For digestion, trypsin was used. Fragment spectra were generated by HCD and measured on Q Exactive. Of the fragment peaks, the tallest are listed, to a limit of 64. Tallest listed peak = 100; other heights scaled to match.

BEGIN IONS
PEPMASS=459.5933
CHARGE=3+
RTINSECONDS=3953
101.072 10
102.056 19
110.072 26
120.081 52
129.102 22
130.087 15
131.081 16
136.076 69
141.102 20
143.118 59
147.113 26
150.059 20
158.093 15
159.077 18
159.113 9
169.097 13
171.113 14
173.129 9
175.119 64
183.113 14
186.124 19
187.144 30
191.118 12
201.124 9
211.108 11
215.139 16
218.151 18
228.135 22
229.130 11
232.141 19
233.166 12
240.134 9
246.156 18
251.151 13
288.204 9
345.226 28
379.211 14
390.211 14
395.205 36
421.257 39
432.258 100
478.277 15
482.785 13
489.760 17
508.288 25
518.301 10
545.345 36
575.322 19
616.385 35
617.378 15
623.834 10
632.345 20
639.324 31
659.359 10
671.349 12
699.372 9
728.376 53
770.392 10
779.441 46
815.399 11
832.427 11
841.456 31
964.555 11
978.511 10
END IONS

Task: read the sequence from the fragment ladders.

Precursor (3+) at m/z 459.5933: neutral mass 1375.758 Da.

y series (read from the C-terminus; start 19.018, water plus a proton):
y1 175.119: +156.101 = R
y2 246.156: +71.037 = A
y3 345.226: +99.070 = V
y4 432.258: +87.032 = S
y5 545.345: +113.087 = L/I
y6 616.385: +71.040 = A
y7 779.441: +163.056 = Y
y8 964.555: +185.114 = K(+57.02)
From: last y ion; to: whole peptide (MH+); difference: 412.21 = an open gap

Series: b; read from: N-terminus; start: a proton (1.007):
b2 228.135: +227.128 = a mass that would fit A + R, or L/I + N, or Q + V
b(n) 832.427: +604.292 = an open gap

Between the cleavages of b 228.135 and y 964.555, by the precursor mass: 185.08 = a mass that would fit A + N, or G + Q

Result: (227.128 Da)(185.08 Da)K(cam)YALSVAR, incomplete where a mass is shown. Read L as L or I.

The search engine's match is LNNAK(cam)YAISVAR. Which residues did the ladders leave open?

LN accounts for the 227.128 gap (calc. 227.127).
NA accounts for the 185.08 gap (calc. 185.080).
The whole peptide comes to 1375.757 Da, against 1375.758 measured.

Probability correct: 90%
What each peak is:
mz,ion
175.119,y1
246.156,y2
345.226,y3
432.258,y4
545.345,y5
616.385,y6
779.441,y7
964.555,y8
482.785,y8^2+
518.301,y9^2+
575.322,y10^2+
632.345,y11^2+
228.135,b2
832.427,b7
158.093,y1-NH3
229.130,y2-NH3
623.834,y11-NH3^2+
211.108,b2-NH3
395.205,b4-H2O
815.399,b7-NH3
143.118,int. VA-CO
171.113,int. VA
173.129,int. IS-CO
183.113,int. IS-H2O
201.124,int. IS
136.076,immonium Y